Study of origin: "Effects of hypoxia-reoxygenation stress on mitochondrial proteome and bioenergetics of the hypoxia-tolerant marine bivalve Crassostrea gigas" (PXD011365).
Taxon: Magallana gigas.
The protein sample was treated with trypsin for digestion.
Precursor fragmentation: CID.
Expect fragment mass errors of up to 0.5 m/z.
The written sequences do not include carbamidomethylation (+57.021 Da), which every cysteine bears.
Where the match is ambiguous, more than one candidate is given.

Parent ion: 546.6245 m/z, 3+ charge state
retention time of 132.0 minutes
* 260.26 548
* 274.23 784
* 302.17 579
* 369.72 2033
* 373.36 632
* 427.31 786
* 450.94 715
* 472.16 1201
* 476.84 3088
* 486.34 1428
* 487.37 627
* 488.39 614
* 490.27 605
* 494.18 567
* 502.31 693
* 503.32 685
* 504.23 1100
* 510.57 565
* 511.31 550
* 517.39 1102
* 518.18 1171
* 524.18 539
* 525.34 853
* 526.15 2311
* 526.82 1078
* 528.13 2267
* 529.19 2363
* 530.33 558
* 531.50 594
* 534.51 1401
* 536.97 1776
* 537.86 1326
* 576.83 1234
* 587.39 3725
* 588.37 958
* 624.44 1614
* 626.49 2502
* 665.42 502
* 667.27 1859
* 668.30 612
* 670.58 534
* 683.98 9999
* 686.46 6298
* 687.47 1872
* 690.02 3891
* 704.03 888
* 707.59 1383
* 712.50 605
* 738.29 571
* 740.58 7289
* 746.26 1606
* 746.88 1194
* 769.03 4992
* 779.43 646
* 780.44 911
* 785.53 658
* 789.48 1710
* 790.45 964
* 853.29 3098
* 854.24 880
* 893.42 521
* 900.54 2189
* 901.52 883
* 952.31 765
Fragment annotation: y2 at 260.26; b7++ at 369.72; y3 at 373.36; b8++ at 427.31; y8++ at 450.94; b9++ at 476.84; y4 at 486.34; y4 isotope at 487.37; b5 at 504.23; b10-H2O++ at 517.39; b10++ at 526.15; b11++ at 576.83; y5 at 587.39; y5 isotope at 588.37; b12-H2O++ at 624.44; b6 at 667.27; b6 isotope at 668.30; y6 at 686.46; y6 isotope at 687.47; b13++ at 690.02; y13++ at 704.03; b7 at 738.29; b14++ at 746.26; y7 at 785.53; b8 at 853.29; b8 isotope at 854.24; y8 at 900.54; y8 isotope at 901.52; b9 at 952.31
Peptide candidates:
  ACSANYADVVTLLIK (very strong, 99%)
Modified residues: only the fixed ones | Error: +1.4 ppm | Explained intensity: 47% | Cleavages seen: 11 of 14 | Species: Magallana gigas | Observed mass: 1636.852 Da | Order not fixed by the main ion series: A1-C2, S3-N5